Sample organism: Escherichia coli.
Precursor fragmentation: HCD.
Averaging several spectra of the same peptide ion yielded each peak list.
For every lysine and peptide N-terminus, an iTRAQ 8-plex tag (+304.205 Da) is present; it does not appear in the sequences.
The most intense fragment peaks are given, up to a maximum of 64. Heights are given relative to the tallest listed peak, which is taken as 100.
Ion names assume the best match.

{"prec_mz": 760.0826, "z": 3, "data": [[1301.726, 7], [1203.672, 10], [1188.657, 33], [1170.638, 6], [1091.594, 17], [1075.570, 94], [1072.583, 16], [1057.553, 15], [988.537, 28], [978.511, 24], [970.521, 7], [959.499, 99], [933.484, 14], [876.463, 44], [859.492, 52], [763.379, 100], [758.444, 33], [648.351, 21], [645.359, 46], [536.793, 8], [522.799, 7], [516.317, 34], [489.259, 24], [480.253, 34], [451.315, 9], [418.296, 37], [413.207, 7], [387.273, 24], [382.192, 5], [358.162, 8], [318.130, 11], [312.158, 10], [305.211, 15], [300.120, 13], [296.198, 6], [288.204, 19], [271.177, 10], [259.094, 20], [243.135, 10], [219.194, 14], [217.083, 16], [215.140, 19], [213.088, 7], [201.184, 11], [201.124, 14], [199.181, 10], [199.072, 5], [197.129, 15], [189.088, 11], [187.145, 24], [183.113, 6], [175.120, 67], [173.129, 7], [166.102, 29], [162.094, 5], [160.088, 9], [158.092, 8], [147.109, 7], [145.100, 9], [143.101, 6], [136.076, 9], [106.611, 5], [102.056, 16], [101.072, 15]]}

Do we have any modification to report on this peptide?
The answer is no.

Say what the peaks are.
175.120 (y(1) +R); 288.204 (y(2) +L); 387.273 (y(3) +V); 516.317 (y(4) +E); 645.359 (y(5) +E); 758.444 (y(6) +L); 859.492 (y(7) +T); 988.537 (y(8) +E); 1075.570 (y(9) +S); 1188.657 (y(10) +L); 1301.726 (y(11) +L); 418.296 (b(1) +I); 648.351 (b(3) +DD); 763.379 (b(4) +D); 876.463 (b(5) +L); 1203.672 (b(8) +TLL); 158.092 (y(1)-17); 271.177 (y(2)-17); 970.521 (y(8)-18); 1057.553 (y(9)-18); 1170.638 (y(10)-18); 959.499 (b(6)-18); 1072.583 (b(7)-18); 173.129 (internal-LS-28); 183.113 (internal-LS-18); 187.145 (internal-LT-28); 189.088 (internal-SE-28); 197.129 (internal-LT-18); 199.072 (internal-SE-18); 201.124 (internal-LS); 215.140 (internal-LT); 217.083 (internal-SE); 243.135 (internal-LE); 259.094 (internal-EE); 300.120 (internal-SET-18); 318.130 (internal-SET); 358.162 (internal-EEV); 102.056 (immonium E); 305.211 (whole tag)

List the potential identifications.
IDDDLTLLSETLEEVLR
Confidence: almost certain
Close rivals: none

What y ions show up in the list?
y1, y2, y3, y4, y5, y6, y7, y8, y9, y10 and y11.

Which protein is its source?
Protein ElaB (elaB, P0AEH5), residues 10 to 26.